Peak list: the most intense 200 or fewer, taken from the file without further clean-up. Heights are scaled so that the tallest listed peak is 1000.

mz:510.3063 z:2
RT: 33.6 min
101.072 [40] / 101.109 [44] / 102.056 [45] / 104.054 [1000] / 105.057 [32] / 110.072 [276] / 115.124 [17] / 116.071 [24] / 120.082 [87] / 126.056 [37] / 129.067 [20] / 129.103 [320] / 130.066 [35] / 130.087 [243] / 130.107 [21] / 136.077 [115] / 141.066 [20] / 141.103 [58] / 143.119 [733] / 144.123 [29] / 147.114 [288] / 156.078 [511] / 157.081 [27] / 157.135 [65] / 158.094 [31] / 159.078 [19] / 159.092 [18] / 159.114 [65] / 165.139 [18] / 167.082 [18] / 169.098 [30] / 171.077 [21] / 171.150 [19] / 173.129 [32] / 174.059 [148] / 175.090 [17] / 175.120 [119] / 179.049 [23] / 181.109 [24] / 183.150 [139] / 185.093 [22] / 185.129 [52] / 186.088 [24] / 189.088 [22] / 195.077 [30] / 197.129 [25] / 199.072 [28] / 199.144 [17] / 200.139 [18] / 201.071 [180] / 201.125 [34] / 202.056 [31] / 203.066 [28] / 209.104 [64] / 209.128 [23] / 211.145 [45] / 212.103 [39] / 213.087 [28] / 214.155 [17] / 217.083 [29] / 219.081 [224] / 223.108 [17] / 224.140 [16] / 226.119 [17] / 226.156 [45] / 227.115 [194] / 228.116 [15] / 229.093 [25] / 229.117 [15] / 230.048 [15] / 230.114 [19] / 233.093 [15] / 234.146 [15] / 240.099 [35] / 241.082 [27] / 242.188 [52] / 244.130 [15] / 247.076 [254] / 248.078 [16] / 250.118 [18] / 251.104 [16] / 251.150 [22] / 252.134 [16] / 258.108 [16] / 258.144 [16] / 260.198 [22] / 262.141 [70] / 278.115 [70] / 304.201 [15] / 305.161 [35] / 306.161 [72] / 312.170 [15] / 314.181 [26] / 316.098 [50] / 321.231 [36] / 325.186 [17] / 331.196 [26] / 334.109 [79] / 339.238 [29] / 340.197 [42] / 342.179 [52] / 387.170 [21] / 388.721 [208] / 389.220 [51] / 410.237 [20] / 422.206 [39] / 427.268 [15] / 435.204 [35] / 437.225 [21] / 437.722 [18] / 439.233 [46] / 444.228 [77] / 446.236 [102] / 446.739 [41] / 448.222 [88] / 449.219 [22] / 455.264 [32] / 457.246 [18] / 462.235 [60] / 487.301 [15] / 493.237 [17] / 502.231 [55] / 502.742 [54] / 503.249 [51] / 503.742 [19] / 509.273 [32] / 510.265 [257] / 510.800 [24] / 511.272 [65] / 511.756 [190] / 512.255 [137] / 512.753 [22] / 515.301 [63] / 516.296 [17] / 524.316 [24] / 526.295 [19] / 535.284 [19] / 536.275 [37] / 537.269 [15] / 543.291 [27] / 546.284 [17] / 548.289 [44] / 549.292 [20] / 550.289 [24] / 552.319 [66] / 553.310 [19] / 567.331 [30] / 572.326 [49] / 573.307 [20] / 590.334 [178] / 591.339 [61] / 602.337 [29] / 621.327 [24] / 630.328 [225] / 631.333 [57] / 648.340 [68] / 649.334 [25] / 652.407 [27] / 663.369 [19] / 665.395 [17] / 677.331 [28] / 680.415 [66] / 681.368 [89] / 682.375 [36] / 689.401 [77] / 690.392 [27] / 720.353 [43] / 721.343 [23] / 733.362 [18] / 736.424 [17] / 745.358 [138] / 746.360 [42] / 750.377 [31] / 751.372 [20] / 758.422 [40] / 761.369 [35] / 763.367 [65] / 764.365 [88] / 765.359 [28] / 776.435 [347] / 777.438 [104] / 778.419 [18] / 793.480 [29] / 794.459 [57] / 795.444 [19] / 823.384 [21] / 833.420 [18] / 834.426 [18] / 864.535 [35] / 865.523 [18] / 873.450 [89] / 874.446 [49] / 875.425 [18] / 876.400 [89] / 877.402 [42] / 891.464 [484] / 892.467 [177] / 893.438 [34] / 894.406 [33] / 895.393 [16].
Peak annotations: 156.08 y1, 227.12 y2, 340.20 y3, 681.37 y7, 794.46 y8, 226.16 b2, 339.24 b3, 567.33 b6, 680.42 b7, 864.54 b9, 209.10 y2-H2O, 209.13 b2-NH3, 321.23 b3-H2O, 101.11 a1, 110.07 imm H, 157.08 y1 13C, 228.12 y2 13C, 682.38 y7 13C
Proposed sequence: KPIGGNIIAH
Match confidence: more likely than not, 70%
Measured neutral mass: 1018.598 Da

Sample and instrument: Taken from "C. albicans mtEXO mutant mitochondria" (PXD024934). Sampled organism(s): Candida albicans. Sample details: material: isolated mitochondria; extract: FASP trypsin digest. The proteins were cleaved with trypsin. Which instrument and fragmentation? LTQ Orbitrap Elite and HCD.